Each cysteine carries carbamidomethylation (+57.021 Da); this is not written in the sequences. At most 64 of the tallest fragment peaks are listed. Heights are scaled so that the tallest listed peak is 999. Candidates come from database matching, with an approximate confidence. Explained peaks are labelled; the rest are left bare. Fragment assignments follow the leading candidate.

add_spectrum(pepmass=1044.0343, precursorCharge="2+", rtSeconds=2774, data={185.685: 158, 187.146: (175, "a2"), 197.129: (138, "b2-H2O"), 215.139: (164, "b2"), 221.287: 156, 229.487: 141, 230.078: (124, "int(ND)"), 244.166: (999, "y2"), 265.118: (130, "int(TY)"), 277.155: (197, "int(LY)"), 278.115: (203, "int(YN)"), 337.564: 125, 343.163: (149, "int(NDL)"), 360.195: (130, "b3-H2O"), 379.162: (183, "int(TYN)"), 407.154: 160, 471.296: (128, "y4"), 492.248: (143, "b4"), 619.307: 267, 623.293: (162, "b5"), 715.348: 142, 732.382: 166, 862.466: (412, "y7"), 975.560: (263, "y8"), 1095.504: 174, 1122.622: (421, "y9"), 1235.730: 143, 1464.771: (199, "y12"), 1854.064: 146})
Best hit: ITYNMNDLFLYIDNIPK
Probability correct: 99%
Formula: C97H147N21O28S
Monoisotopic mass: 2086.0445 Da
Explained intensity: 71%
Backbone bonds with an ion: 8 of 16
Observed mass: 2086.054 Da
Residues the ladder does not order: I1-T2, Y3-N4, N6-L8, Y11-D13, N14-I15, P16-K17

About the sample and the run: The digestion used trypsin. Fragmentation was done with HCD.